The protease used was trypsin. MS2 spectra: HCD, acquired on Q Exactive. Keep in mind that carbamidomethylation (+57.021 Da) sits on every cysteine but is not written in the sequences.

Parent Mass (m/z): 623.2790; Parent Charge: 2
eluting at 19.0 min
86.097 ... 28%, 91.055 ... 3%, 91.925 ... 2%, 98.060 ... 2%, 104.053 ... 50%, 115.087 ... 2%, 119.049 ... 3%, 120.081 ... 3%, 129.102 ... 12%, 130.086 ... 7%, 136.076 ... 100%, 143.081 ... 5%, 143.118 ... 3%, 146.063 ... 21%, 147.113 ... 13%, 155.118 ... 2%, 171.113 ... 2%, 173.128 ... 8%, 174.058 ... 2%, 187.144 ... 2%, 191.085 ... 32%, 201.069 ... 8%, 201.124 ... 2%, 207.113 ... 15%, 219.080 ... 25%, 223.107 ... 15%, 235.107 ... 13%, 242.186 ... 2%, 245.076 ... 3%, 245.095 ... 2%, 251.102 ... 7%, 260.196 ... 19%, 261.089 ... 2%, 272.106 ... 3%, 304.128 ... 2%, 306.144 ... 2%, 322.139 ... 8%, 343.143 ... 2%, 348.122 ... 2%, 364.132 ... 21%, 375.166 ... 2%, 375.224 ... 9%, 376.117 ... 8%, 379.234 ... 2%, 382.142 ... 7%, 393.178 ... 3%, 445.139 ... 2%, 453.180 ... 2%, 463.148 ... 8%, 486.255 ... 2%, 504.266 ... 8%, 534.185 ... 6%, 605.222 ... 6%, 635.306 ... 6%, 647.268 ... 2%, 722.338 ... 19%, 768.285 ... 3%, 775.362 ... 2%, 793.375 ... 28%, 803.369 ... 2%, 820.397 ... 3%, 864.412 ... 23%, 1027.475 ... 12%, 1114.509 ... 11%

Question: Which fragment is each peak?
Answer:
- 147.11: y(1)
- 260.20: y(2)
- 375.22: y(3)
- 504.27: y(4)
- 635.31: y(5)
- 722.34: y(6)
- 793.38: y(7)
- 864.41: y(8)
- 1027.48: y(9)
- 1114.51: y(10)
- 219.08: b(2)
- 382.14: b(3)
- 453.18: b(4)
- 129.10: y(1)-H2O
- 130.09: y(1)-NH3
- 242.19: y(2)-H2O
- 486.26: y(4)-H2O
- 775.36: y(7)-H2O
- 201.07: b(2)-H2O
- 364.13: b(3)-H2O
- 191.09: a(2)
- 115.09: internal AA-CO
- 143.08: internal AA
- 207.11: internal YA-CO
- 223.11: internal SY-CO
- 235.11: internal YA
- 245.08: internal ED
- 251.10: internal SY
- 261.09: internal ME
- 304.13: internal SYA-H2O
- 306.14: internal YAA
- 322.14: internal SYA
- 348.12: internal SME
- 376.12: internal MED
- 393.18: internal SYAA
- 463.15: internal SMED
- 86.10: Imm-L/I
- 104.05: Imm-M
- 136.08: Imm-Y

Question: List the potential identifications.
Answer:
1. MSYAASMEDIK (prob. 99%)

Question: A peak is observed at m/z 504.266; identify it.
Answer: The ion y(4) gives the peak at m/z 504.266; it corresponds to the last 4 residues (EDIK), charge 1+.

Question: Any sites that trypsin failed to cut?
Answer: Missed cleavages: none.